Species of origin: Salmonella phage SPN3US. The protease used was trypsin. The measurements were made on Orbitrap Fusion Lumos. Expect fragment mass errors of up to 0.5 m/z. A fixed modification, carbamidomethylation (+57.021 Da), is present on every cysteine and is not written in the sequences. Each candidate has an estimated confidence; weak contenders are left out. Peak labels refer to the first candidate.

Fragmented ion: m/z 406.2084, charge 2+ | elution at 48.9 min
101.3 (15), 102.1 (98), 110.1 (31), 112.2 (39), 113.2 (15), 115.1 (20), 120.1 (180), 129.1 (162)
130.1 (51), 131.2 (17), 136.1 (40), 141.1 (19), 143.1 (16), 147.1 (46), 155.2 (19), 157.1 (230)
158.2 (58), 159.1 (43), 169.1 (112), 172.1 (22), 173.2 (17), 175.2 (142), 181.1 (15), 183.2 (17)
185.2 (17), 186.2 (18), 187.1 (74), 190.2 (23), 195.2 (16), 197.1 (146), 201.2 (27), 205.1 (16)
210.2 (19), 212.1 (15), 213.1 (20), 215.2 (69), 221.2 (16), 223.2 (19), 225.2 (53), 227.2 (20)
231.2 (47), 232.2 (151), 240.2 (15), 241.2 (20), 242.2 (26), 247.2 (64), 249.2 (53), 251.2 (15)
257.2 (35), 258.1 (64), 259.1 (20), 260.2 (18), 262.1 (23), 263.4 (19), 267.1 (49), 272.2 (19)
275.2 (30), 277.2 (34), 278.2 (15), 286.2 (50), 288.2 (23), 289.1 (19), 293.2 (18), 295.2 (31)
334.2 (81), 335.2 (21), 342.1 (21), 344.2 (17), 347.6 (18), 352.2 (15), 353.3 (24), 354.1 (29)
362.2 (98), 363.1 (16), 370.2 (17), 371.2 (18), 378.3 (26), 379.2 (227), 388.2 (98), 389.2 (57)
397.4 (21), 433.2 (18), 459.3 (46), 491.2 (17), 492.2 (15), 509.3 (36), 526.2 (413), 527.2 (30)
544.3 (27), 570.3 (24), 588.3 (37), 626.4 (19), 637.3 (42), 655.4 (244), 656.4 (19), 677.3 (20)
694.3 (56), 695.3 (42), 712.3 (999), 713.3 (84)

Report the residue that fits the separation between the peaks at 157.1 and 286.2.
Measured gap 129.1 versus residue mass 129.0: a match to glutamate (E).

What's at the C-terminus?
R, that is, arginine.

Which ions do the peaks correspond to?
* 120.1 = imm. F
* 129.1 = a2
* 157.1 = b2
* 175.2 = y1
* 215.2 = y2-17
* 232.2 = y2
* 258.1 = a3
* 286.2 = b3
* 362.2 = y3-17
* 363.1 = y3-17 M+1
* 379.2 = y3
* 509.3 = y4-17
* 526.2 = y4
* 527.2 = y4 M+1
* 655.4 = y5
* 656.4 = y5 M+1
* 694.3 = y6-18
* 712.3 = y6
* 713.3 = y6 M+1

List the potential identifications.
1) VGEFFGR (prob. 99%)

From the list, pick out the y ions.
y1, y2, y3, y4, y5 and y6.

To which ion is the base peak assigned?
It is y6 at m/z 712.3: the last 6 residues (GEFFGR), charge 1+.

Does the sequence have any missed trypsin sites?
No missed sites.